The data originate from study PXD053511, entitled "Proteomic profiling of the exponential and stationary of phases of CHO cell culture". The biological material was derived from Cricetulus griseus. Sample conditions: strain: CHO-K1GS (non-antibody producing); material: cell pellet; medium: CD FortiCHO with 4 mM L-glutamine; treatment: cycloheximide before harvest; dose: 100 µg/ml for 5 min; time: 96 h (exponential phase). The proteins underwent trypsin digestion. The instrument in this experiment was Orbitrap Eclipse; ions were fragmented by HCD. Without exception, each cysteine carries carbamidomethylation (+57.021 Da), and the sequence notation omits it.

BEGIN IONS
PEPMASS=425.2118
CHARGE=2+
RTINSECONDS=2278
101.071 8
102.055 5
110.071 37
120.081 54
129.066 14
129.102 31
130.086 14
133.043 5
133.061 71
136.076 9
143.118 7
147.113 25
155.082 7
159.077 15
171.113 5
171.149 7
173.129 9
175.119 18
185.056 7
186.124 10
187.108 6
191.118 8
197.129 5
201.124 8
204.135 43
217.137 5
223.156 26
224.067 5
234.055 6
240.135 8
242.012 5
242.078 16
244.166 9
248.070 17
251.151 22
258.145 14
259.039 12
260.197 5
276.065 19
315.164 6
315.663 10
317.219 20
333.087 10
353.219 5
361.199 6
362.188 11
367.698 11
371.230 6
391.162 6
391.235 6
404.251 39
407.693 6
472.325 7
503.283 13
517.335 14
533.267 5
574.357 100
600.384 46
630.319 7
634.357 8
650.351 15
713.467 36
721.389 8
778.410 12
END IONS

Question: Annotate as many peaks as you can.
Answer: 147.113 (y1), 204.135 (y2), 317.219 (y3), 404.251 (y4), 517.335 (y5), 574.357 (y6), 367.698 (y7 2+), 276.065 (b2), 333.087 (b3), 129.102 (y1-H2O), 130.086 (y1-NH3), 186.124 (y2-H2O), 187.108 (y2-NH3), 248.070 (a2), 240.135 (int(GLS-H2O)), 258.145 (int(GLS)), 371.230 (int(GLSL)), 133.043 (imm. C(cam))

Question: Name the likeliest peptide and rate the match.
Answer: DCGLSLGK
Match confidence: 99%

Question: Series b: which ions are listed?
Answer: b2 and b3.

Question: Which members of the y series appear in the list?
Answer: y1, y2, y3, y4, y5, y6 and y7.